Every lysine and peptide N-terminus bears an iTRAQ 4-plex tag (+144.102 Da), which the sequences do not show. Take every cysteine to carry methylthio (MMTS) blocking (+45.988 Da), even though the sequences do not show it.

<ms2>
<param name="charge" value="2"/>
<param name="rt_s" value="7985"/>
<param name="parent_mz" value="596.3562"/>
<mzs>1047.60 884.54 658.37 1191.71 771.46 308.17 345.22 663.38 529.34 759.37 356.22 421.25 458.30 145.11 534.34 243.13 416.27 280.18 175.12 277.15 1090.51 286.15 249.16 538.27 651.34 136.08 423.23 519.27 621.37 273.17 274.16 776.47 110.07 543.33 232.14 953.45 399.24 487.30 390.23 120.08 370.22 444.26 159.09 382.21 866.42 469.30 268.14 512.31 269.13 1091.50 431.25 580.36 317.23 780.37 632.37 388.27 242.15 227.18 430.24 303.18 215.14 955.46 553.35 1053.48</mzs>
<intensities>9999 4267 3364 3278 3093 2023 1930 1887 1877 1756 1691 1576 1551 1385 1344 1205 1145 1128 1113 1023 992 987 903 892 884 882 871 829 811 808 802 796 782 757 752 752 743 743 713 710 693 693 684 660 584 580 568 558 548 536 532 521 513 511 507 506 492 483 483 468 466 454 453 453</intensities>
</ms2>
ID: YLLELLQR (prob. 0.99)
Molecular formula: C53[13C]3H94N13[15N]O14
Error: -14.0 ppm
Bond coverage: 7 of 7
Protein: Glycosyltransferase family 1 protein (DN052_13145, A0A2W1KFA9)
Location: 19-26
Organism: Acidithiobacillus ferrooxidans
Measured neutral mass: 1190.698 Da
Stretches of unproven order: none
Peak assignments:
Y immonium 136.08
y1 175.12
a1 280.18
y2-NH3 286.15
y2 303.18
b1 308.17
internal LLE 356.22
y3-NH3 399.24
y3 416.27
b2 421.25
y4-NH3 512.31
y4 529.34
b3 534.34
b4 663.38
y6 771.46
b5 776.47
y7 884.54

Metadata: The specimen is from Acidithiobacillus ferrooxidans ATCC 53993. Recorded for this sample: strain: ATCC 53993; material: cells; itraq mix: control (114), adapted to 100 mM CdSO4 (115), 60 min shock in 75 mM CdSO4 (116). The peptides come from proteins digested with trypsin. MS/MS acquired on TripleTOF 5600.